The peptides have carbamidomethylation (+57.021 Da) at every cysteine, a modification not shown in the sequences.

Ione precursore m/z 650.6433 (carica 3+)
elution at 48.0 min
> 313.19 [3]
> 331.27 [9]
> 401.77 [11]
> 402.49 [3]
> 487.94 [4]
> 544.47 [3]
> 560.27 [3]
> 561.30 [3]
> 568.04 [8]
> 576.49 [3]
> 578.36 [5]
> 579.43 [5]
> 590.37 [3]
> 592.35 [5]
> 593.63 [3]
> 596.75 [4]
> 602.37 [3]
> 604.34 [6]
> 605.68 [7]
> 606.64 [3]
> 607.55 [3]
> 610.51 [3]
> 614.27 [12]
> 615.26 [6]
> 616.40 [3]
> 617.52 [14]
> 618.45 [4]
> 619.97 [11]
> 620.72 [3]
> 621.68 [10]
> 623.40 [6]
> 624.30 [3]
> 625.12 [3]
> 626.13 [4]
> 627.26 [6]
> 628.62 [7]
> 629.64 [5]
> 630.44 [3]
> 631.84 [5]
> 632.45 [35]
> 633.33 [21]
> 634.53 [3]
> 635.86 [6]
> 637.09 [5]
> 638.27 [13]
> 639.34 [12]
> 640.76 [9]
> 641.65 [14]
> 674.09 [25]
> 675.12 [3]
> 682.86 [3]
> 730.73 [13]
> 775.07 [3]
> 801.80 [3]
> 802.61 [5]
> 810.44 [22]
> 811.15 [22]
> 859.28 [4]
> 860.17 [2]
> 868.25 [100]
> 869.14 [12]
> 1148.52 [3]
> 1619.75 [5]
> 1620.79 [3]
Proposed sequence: SKDCIIVCGDVEQDRR
Estimated probability: 99%
Formula: C77H132N26O29S2 | Calculated mass: 1948.9095 Da | Error: -0.7 ppm | Cleavages seen: 8 of 15 | Protein: 3',5'-cyclic-nucleotide phosphodiesterase 1 (PDE1, P22434) | Neutral mass: 1948.908 Da | Stretches of unproven order: D3-C4, G9-D10, V11-R16
Ions assigned:
  331.27 y2+ or b3+
  401.77 y6++
  487.94 y8++
  568.04 y9++
  604.34 b5+
  617.52 y10++
  621.68 y15+++
  674.09 y11++
  730.73 y12++
  802.61 y6+
  810.44 y13++ or b14++
  868.25 y14++
  1148.52 b10+

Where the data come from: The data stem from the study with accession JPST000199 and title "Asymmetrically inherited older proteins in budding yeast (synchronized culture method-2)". The origin of the sample is Saccharomyces cerevisiae. Virgin G1 cells cell-surface biotinylated, one synchronized cycle with stable-isotope amino acid labelling of new proteins; mothers and daughters separated; proteins fractionated (24 fractions) and analysed by LC-MS/MS on LTQ Orbitrap. Recorded for this sample: run type: fraction series; material: daughter cells; time: one synchronized cell cycle from virgin G1 cells; fraction: 5. The protease used was trypsin. MS/MS acquired on LTQ Orbitrap. Expect fragment mass errors of up to 0.5 m/z.